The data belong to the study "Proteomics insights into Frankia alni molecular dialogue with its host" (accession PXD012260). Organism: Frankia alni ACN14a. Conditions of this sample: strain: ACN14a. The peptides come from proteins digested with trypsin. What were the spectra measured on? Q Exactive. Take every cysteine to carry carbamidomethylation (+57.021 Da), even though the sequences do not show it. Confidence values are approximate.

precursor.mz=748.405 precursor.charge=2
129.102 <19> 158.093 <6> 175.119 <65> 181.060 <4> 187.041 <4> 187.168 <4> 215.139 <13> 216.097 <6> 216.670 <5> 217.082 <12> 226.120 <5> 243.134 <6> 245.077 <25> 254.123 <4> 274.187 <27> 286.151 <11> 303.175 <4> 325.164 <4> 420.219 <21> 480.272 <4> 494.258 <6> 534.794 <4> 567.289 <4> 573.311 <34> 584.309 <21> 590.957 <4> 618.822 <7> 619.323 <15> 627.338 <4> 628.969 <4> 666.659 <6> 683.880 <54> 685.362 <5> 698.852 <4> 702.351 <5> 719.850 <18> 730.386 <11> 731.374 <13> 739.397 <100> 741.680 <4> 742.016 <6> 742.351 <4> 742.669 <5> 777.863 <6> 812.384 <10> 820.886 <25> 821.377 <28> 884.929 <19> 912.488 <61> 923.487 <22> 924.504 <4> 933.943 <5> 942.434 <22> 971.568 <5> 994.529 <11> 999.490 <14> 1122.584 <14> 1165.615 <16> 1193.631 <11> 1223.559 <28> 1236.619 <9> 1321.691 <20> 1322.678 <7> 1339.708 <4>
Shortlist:
1) ELANRPLEAQAQR (very strong)
Mods: none
Calculated monoisotopic mass: 1494.7903 Da
Explained intensity: 53%
Measured neutral mass: 1494.795 Da
Residues the ladder does not order: A3-N4, P6-L7
Labelled peaks:
129.102 <19> [none] 158.093 <6> [y1-NH3] 175.119 <65> [y1] 181.060 <4> [none] 187.041 <4> [none] 187.168 <4> [none] 215.139 <13> [a2] 216.097 <6> [none] 216.670 <5> [none] 217.082 <12> [none] 226.120 <5> [none] 243.134 <6> [b2] 245.077 <25> [none] 254.123 <4> [none] 274.187 <27> [none] 286.151 <11> [y2-NH3] 303.175 <4> [y2] 325.164 <4> [none] 420.219 <21> [none] 480.272 <4> [none] 494.258 <6> [none] 534.794 <4> [y9^2] 567.289 <4> [b5-NH3] 573.311 <34> [y5] 584.309 <21> [b5] 590.957 <4> [none] 618.822 <7> [y11-NH3^2] 619.323 <15> [none] 627.338 <4> [y11^2] 628.969 <4> [none] 666.659 <6> [none] 683.880 <54> [y12^2] 685.362 <5> [none] 698.852 <4> [none] 702.351 <5> [y6] 719.850 <18> [none] 730.386 <11> [none] 731.374 <13> [none] 739.397 <100> [precursor-H2O^2] 741.680 <4> [none] 742.016 <6> [none] 742.351 <4> [none] 742.669 <5> [none] 777.863 <6> [none] 812.384 <10> [none] 820.886 <25> [none] 821.377 <28> [none] 884.929 <19> [none] 912.488 <61> [y8] 923.487 <22> [b8] 924.504 <4> [none] 933.943 <5> [none] 942.434 <22> [none] 971.568 <5> [none] 994.529 <11> [b9] 999.490 <14> [none] 1122.584 <14> [b10] 1165.615 <16> [y10-NH3] 1193.631 <11> [b11] 1223.559 <28> [none] 1236.619 <9> [none] 1321.691 <20> [b12] 1322.678 <7> [none] 1339.708 <4> [none]